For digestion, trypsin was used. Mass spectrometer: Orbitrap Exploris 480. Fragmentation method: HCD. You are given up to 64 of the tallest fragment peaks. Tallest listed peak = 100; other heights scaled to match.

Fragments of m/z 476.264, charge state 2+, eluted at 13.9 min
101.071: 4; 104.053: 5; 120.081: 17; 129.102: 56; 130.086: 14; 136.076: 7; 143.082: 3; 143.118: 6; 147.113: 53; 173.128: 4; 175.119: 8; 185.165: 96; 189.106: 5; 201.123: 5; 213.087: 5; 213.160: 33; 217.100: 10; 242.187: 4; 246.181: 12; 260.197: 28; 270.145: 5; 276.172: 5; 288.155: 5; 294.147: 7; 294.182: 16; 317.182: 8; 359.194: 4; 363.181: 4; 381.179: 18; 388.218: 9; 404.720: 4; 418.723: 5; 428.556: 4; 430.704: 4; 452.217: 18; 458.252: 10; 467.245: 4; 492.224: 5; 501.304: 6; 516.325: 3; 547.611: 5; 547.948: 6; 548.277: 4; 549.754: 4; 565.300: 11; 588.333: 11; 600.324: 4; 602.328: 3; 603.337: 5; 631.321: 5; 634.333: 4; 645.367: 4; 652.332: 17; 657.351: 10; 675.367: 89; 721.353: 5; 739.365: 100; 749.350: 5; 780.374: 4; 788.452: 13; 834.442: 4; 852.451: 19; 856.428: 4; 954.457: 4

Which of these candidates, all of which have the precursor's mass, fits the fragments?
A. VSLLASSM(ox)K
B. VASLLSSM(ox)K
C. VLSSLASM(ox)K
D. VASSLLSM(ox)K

Option C.

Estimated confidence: almost certain, 99%
Peak labels: 739.365 (y_7), 185.165 (a_2), 675.367 (y_7-CH4SO), 129.102 (y_1-H2O), 147.113 (y_1), 213.160 (b_2), 852.451 (y_8), 381.179 (y_3), 452.217 (y_4), 652.332 (y_6), 130.086 (y_1-NH3), 788.452 (y_8-CH4SO), 565.300 (y_5), 588.333 (y_6-CH4SO), 388.218 (y_4-CH4SO), 317.182 (y_3-CH4SO), 294.147 (y_2), 501.304 (y_5-CH4SO), 721.353 (y_7-H2O), 270.145 (internal LSS-H2O), 104.053 (imm M), 288.155 (internal LSS), 201.123 (internal LS), 834.442 (y_8-H2O), 359.194 (internal SSLA), 548.277 (y_5-NH3), 173.128 (internal LS-CO)